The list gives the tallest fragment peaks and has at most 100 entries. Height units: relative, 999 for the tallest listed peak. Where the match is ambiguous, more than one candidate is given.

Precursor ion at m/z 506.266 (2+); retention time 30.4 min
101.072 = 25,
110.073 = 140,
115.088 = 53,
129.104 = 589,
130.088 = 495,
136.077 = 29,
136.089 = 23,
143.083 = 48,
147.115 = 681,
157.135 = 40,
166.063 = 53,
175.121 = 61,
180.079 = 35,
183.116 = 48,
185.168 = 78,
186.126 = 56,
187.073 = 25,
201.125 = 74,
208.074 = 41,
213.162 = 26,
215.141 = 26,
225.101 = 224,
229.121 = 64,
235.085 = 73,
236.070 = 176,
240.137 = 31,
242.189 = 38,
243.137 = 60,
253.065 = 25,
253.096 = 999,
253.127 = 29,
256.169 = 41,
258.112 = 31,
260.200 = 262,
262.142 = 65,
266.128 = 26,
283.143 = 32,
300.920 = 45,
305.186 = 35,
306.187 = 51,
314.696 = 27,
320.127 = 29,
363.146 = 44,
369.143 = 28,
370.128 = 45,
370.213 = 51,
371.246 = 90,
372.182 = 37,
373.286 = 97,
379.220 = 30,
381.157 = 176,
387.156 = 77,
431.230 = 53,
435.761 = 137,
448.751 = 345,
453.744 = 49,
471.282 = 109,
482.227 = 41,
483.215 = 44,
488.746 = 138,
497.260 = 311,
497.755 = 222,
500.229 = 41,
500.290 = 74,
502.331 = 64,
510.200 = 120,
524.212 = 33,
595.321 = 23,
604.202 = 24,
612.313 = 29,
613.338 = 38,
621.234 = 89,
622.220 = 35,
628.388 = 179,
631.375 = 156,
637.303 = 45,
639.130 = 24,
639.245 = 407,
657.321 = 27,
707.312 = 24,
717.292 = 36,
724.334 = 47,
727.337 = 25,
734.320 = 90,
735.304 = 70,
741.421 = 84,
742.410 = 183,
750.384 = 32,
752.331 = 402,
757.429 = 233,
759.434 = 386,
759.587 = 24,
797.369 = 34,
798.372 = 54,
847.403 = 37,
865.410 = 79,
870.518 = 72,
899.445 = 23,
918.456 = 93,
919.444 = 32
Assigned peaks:
147.115 → y1 +K
260.200 → y2 +L
373.286 → y3 +L
502.331 → y4 +E
631.375 → y5 +E
759.434 → y6 +Q
448.751 → y7++ +H
253.096 → b2 +DH
381.157 → b3 +Q
510.200 → b4 +E
639.245 → b5 +E
320.127 → b5++
752.331 → b6 +L
865.410 → b7 +L
129.104 → y1-H2O
130.088 → y1-NH3
242.189 → y2-H2O
741.421 → y6-H2O
742.410 → y6-NH3
235.085 → b2-H2O
363.146 → b3-H2O
621.234 → b5-H2O
622.220 → b5-NH3
734.320 → b6-H2O
735.304 → b6-NH3
847.403 → b7-H2O
225.101 → a2
724.334 → a6
497.260 → p-H2O++
497.755 → p-NH3++
215.141 → internal EL-CO
243.137 → internal EL
258.112 → internal QE
266.128 → internal HQ
369.143 → internal QEE-H2O
372.182 → internal EEL
387.156 → internal QEE
101.072 → immonium Q
110.073 → immonium H
Possible identities:
- DHQEELLK | high
Modified residues: none
Formula: C43H70N12O16
Monoisotopic mass: 1010.5033 Da
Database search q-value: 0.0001
Stretches of unproven order: none

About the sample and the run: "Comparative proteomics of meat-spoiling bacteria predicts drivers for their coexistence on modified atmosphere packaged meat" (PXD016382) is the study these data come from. Sample conditions: material: bacterial cells; medium: meat simulation medium; time: exponential growth phase. Digestion enzyme: trypsin. Recorded with HCD fragmentation (instrument: Q Exactive HF-X).